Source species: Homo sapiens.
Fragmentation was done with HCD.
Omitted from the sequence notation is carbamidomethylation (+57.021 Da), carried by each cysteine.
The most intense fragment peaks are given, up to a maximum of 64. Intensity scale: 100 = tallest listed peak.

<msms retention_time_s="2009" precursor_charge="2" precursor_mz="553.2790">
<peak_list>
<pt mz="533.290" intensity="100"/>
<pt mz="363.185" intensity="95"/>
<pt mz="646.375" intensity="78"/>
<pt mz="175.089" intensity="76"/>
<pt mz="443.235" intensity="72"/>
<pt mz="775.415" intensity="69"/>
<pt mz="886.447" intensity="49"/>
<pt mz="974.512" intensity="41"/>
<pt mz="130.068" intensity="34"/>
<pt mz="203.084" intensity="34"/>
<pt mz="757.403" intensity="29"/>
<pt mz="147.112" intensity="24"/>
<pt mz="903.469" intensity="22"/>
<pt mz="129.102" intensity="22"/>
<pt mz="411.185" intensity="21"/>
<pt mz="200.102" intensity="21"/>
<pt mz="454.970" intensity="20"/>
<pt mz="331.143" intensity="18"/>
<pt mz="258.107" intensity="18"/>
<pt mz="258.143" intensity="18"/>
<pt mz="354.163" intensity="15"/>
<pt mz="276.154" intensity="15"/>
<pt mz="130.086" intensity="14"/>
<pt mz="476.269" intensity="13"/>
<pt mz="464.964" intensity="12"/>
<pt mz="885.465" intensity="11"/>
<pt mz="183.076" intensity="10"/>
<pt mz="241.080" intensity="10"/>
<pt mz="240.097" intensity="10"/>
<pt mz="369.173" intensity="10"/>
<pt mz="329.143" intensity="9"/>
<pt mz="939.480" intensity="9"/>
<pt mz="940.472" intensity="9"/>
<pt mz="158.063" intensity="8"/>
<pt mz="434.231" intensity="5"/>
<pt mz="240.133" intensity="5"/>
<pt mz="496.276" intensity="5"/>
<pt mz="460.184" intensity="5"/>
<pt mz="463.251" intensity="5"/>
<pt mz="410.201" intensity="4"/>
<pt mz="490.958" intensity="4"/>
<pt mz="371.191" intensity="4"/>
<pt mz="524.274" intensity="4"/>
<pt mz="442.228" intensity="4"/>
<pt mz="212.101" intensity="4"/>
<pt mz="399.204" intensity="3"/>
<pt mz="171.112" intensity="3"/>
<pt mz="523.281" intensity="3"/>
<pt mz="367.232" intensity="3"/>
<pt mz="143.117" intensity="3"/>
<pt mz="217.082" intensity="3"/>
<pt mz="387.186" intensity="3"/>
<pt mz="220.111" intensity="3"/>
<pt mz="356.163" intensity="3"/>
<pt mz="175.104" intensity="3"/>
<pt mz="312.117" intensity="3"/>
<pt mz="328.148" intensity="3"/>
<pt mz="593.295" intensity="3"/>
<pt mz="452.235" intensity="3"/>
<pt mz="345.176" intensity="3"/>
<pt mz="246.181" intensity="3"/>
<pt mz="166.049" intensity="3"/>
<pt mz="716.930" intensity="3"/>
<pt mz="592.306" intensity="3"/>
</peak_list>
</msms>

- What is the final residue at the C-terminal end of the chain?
  Lysine, i.e. K.

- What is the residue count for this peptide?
  Residues: 10.

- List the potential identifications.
  MAQELGISEK
Estimated confidence: 99%

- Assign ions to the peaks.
  129.10  y1-H2O
130.09  y1-NH3
143.12  int LG-CO
147.11  y1
171.11  int LG
175.09  a2
200.10  int AQ
203.08  b2
217.08  int SE
240.10  int QE-H2O
258.11  int QE
258.14  y2-H2O
276.15  y2
329.14  int AQE
331.14  b3
345.18  y3-H2O
363.19  y3
371.19  int QEL
387.19  int GISE
442.23  int AQEL
443.24  y8-H2O++
460.18  b4
476.27  y4
533.29  y5
646.38  y6
757.40  y7-H2O
775.42  y7
885.47  y8-H2O
886.45  y8-NH3
903.47  y8
974.51  y9

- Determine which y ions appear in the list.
  y1, y2, y3, y4, y5, y6, y7, y8 and y9.